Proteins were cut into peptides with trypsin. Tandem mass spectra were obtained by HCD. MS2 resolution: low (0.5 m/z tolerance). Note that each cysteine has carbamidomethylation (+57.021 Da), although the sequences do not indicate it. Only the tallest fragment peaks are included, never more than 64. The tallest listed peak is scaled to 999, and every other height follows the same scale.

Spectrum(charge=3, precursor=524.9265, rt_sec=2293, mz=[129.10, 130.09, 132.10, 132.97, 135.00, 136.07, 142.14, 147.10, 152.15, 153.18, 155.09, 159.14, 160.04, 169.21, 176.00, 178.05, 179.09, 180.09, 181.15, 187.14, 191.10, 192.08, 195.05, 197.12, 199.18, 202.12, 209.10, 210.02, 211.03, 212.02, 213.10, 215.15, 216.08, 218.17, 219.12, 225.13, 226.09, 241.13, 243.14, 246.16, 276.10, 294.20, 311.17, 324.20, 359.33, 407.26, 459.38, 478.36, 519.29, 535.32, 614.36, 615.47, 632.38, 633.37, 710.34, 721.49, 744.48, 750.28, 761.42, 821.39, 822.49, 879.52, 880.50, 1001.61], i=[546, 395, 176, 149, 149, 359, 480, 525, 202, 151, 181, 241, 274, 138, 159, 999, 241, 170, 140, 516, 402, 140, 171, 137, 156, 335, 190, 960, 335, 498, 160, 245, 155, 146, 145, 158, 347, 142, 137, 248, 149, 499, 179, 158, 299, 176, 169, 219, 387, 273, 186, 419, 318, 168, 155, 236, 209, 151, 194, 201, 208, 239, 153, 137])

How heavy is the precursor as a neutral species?
It is 1571.758 Da, since (m/z − 1.00728) × 3 gives that value.

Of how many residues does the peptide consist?
Its length is 13 residues.

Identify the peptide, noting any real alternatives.
LTNQDEQEHALFK, near certain

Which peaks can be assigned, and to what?
y1-H2O (129.10); y1 (147.10); a2 (187.14); b2-H2O (197.12); b2 (215.15); y2-H2O (276.10); y2 (294.20); b3-H2O (311.17); y3 (407.26); y4 (478.36); p-H2O+++ (519.29); y5 (615.47); y6 (744.48); y8 (1001.61)

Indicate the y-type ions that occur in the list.
y1, y2, y3, y4, y5, y6 and y8.

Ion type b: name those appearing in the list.
b2.

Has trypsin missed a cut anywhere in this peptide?
No missed sites.

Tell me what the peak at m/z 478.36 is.
The peak at m/z 478.36 belongs to y4, i.e. the last 4 residues (ALFK), charge 1+.